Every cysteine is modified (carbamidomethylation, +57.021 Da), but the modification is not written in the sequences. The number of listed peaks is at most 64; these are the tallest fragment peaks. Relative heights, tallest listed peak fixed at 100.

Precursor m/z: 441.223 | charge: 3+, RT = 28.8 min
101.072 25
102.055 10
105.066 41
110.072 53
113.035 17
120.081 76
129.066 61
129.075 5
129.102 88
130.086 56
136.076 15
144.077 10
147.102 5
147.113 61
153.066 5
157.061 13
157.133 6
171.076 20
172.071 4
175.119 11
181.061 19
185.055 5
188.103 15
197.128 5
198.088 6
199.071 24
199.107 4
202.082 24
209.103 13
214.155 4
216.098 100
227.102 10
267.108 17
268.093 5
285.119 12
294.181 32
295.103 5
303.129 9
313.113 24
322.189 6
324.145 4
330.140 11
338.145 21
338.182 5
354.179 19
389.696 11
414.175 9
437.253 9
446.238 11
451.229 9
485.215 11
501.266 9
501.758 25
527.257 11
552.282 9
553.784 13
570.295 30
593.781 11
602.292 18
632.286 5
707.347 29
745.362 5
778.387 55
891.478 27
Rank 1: TNSQIAHEFFK (prob. 99%)
Elemental formula: C60H88N16O18; Theoretical neutral mass: 1320.6463 Da; Matched intensity: 73%; Precursor neutral mass: 1320.647 Da; Residues whose order the peaks leave open: T1-N2, E8-F9
Peaks accounted for:
| m/z | ion |
|---|---|
| 216.098 | b2 |
| 129.102 | y1-H2O |
| 120.081 | imm(F) |
| 147.113 | y1 |
| 130.086 | y1-NH3 |
| 778.387 | y6 |
| 110.072 | imm(H) |
| 294.181 | y2 |
| 570.295 | y4 |
| 707.347 | y5 |
| 891.478 | y7 |
| 101.072 | imm(Q) |
| 501.758 | y8-NH3^2 |
| 199.071 | b2-NH3 |
| 202.082 | internal NS |
| 338.145 | internal AHE |
| 354.179 | y5^2 |
| 602.292 | y10-NH3^2 |
| 267.108 | internal HE |
| 188.103 | a2 |
| 553.784 | y9^2 |
| 209.103 | internal AH |
| 285.119 | b3-H2O |
| 389.696 | y6^2 |
| 446.238 | y7^2 |
| 485.215 | internal AHEF |
| 330.140 | internal NSQ |
| 102.055 | imm(E) |
| 552.282 | y4-H2O |
| 501.266 | y8-H2O^2 |
| 303.129 | b3 |
| 451.229 | internal IAHE |
| 414.175 | internal HEF |
| 198.088 | b2-H2O |
| 322.189 | internal IAH |

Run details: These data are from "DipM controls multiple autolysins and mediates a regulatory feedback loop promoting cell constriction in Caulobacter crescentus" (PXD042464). Sample: Caulobacter vibrioides. The study maps protein interaction partners of the cell-division regulator DipM and its autolysin targets in Caulobacter crescentus by crosslinking co-immunoprecipitation and mass spectrometry. These runs belong to the SdpA-FLAG bait experiment, in which the FLAG-tagged lytic transglycosylase SdpA is compared with an untagged SdpA control strain. Sample conditions: strain: NA1000 derivative; material: cells; extract: anti-FLAG co-immunoprecipitation after formaldehyde crosslinking. Peptides were generated by digestion with trypsin. Acquisition: HCD on Q Exactive Plus.